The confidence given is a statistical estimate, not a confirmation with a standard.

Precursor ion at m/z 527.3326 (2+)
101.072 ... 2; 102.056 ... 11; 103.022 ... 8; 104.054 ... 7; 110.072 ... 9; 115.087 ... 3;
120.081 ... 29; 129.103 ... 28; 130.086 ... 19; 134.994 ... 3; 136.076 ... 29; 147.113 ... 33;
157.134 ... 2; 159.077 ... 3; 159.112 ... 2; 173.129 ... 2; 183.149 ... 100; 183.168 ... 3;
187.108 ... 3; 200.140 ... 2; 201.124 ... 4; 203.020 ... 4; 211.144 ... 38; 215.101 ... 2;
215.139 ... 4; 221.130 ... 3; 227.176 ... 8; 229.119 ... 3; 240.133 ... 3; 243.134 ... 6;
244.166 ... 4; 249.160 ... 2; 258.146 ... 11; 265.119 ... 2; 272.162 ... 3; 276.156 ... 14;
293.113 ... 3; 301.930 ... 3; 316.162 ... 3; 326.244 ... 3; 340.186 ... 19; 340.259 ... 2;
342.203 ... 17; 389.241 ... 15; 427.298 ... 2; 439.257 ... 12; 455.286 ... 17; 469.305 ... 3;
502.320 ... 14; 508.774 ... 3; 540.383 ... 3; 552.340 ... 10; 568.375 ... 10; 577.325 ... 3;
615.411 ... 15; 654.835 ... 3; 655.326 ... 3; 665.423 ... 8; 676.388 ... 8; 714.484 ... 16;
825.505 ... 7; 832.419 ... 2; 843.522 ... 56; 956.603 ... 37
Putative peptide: PLEVLLLEK (very high, 99%)
Modified residues: none
Chemical formula: C50H88N10O14
Backbone bonds with an ion: 8 of 8
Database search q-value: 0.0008
Protein: Homeobox protein cut-like 1 (Cux1, P53564)
Protein positions: 378-386
Measured neutral mass: 1052.651 Da
Marked peaks:
Imm-E 102.056
y1-H2O+ 129.103
y1-NH3+ 130.086
y1+ 147.113
a2+ 183.149
int. EV-CO 201.124
b2+ 211.144
int. LE-CO 215.139
int. LL 227.176
int. EV 229.119
int. LE 243.134
y2-H2O+ 258.146
y2+ 276.156
int. VLL 326.244
b3+ 340.186
int. LLL 340.259
int. LEV 342.203
y3+ 389.241
b4+ 439.257
int. LEVL 455.286
int. LLLE 469.305
y4+ 502.320
b5+ 552.340
y5+ 615.411
b6+ 665.423
y6+ 714.484
y7-H2O+ 825.505
y7+ 843.522
y8+ 956.603

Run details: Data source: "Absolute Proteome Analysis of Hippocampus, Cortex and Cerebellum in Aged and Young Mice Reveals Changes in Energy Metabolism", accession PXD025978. The sample comes from Mus musculus. Experimental condition: strain: C57BL/10J; extract: SDS lysate, MED FASP LysC and trypsin digest. Digestion: trypsin. MS2 spectra: HCD, acquired on Q Exactive HF.